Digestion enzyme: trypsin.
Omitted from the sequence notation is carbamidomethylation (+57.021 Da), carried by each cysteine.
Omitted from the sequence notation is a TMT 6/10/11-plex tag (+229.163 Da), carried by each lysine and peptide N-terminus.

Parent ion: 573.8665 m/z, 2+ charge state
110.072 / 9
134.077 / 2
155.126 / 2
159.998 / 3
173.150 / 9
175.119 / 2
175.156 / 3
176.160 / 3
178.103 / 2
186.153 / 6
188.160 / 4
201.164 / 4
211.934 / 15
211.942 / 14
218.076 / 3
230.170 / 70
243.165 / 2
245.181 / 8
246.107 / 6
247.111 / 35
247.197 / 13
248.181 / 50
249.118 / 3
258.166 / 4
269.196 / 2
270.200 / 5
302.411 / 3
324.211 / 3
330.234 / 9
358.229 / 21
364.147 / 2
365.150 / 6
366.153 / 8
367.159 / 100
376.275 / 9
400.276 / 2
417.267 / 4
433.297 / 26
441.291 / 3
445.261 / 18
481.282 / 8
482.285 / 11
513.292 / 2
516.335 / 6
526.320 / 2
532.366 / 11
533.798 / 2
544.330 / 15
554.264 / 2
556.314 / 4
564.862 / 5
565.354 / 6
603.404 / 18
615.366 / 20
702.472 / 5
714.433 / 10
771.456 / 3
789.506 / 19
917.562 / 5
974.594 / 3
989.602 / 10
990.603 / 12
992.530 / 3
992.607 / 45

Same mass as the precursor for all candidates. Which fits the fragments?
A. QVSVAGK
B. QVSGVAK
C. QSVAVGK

C; QSVAVGK. A count of matched b and y ions gives 8 for A, 6 for B and 12 for C.

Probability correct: 0.99
Ion assignments: 230.170: tag ion, 330.234: a1, 358.229: b1, 376.275: y1, 417.267: a2, 433.297: y2, 445.261: b2, 516.335: a3, 526.320: b3-H2O, 532.366: y3, 544.330: b3, 564.862: prec-H2O²⁺, 565.354: prec-NH3²⁺, 603.404: y4, 615.366: b4, 702.472: y5, 714.433: b5, 771.456: b6, 789.506: y6